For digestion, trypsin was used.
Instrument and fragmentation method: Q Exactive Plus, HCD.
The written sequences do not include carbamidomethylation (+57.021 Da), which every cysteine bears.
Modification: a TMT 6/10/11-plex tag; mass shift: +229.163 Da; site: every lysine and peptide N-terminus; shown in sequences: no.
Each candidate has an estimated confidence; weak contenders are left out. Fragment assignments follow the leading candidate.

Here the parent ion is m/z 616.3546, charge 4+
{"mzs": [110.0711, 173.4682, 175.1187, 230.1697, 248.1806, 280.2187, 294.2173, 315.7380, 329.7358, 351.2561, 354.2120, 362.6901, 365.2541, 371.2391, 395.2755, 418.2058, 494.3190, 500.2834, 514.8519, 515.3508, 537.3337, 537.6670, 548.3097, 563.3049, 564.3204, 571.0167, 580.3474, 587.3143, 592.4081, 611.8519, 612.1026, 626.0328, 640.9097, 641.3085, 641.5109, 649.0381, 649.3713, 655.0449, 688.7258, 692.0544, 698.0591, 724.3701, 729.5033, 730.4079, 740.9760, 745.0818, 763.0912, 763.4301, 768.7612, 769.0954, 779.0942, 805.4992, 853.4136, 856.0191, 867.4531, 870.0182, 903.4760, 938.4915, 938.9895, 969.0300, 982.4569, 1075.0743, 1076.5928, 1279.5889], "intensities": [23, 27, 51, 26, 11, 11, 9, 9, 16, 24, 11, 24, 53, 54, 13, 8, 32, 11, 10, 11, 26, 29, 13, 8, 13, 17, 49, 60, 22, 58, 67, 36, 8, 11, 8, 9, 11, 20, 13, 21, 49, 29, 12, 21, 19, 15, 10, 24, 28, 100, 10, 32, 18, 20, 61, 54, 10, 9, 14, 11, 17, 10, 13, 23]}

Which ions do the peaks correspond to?
m/z 110.0711: Imm-H
m/z 175.1187: y1
m/z 230.1697: tag ion
m/z 294.2173: b1++
m/z 329.7358: b2++
m/z 354.2120: y3-NH3
m/z 362.6901: y6++
m/z 365.2541: b3++
m/z 371.2391: y3
m/z 395.2755: b5+++
m/z 418.2058: y7-H2O++
m/z 494.3190: b8+++
m/z 500.2834: y4
m/z 537.3337: b9+++
m/z 537.6670: b9+++ isotope
m/z 580.3474: b10+++
m/z 587.3143: y5
m/z 592.4081: b5++
m/z 611.8519: prec-H2O++++
m/z 612.1026: prec-NH3++++
m/z 626.0328: b11+++
m/z 655.0449: b12+++
m/z 698.0591: b13+++
m/z 724.3701: y6
m/z 729.5033: b3
m/z 730.4079: b14+++
m/z 740.9760: b8++
m/z 763.4301: b15+++
m/z 805.4992: b9++
m/z 853.4136: y7
m/z 867.4531: y13++
m/z 870.0182: b10++
m/z 938.4915: y15++
m/z 938.9895: y15++ isotope
m/z 982.4569: y8
m/z 1279.5889: y11

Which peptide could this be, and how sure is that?
KAAPKPAEEEHSEPVR
Reliability: 99%